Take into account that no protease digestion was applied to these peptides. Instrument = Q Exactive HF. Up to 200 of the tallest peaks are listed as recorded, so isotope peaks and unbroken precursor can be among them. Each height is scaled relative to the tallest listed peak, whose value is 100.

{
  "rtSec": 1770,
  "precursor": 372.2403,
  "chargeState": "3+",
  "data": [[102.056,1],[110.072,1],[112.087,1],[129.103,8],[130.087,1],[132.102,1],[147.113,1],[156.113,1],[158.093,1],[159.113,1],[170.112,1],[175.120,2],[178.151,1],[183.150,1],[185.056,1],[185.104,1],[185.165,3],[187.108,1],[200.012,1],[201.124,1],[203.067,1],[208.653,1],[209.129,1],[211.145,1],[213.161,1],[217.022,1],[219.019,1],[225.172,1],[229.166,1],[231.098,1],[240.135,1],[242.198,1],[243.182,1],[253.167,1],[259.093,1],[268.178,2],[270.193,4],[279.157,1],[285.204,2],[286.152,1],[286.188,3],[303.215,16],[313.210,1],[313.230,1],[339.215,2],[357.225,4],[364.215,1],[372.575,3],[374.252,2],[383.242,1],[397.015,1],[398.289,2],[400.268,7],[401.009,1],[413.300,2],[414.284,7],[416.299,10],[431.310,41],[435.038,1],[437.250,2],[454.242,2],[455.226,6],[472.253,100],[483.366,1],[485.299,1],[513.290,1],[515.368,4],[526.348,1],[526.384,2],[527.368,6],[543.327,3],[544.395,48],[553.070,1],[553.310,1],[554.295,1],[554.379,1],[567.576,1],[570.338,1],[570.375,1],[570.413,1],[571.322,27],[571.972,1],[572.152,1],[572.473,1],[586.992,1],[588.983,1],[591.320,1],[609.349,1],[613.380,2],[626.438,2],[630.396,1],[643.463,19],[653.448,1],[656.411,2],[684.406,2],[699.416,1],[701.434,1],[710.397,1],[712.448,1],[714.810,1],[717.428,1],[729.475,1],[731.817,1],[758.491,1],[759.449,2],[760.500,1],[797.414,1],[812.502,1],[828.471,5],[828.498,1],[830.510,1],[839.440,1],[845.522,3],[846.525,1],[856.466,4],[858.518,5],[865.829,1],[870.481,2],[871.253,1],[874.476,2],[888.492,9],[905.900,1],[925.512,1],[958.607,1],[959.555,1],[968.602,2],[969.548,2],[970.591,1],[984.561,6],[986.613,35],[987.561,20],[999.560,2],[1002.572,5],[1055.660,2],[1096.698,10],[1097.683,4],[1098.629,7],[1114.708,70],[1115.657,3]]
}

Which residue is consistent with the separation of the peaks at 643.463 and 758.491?
Measured gap 115.028 versus residue mass 115.027: a match to aspartate (D).

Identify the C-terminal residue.
Lysine, symbol K.

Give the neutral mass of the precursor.
1113.699 Da, found by subtracting 1.00728 from the m/z and multiplying the difference by 3.

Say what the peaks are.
{"147.113": "y1 +K", "303.215": "y2 +R", "431.310": "y3 +K", "544.395": "y4 +L", "643.463": "y5 +V", "758.491": "y6 +D", "845.522": "y7 +S", "958.607": "y8 +L", "270.193": "b2 +RL", "357.225": "b3 +S", "472.253": "b4 +D", "571.322": "b5 +V", "684.406": "b6 +L", "812.502": "b7 +K", "968.602": "b8 +R", "129.103": "y1-H2O", "130.087": "y1-NH3", "285.204": "y2-H2O", "286.188": "y2-NH3", "413.300": "y3-H2O", "414.284": "y3-NH3", "526.384": "y4-H2O", "527.368": "y4-NH3", "626.438": "y5-NH3", "828.498": "y7-NH3", "253.167": "b2-NH3", "339.215": "b3-H2O", "170.112": "b3-H2O^2", "454.242": "b4-H2O", "455.226": "b4-NH3", "553.310": "b5-H2O", "554.295": "b5-NH3", "242.198": "a2", "543.327": "a5", "656.411": "a6", "1114.708": "p", "185.056": "int(SD-H2O)", "185.165": "int(VL-CO)", "201.124": "int(LS)", "203.067": "int(SD)", "213.161": "int(VL)", "398.289": "int(LKR)", "112.087": "imm(R-NH3)", "846.525": "y7 isotope"}

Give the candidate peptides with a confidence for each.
{"RLSDVLKRK": 0.99}

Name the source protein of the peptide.
E3 ubiquitin-protein ligase TRIP12 (TRIP12, Q14669), residues 995 to 1003.

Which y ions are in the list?
y1, y2, y3, y4, y5, y6, y7 and y8.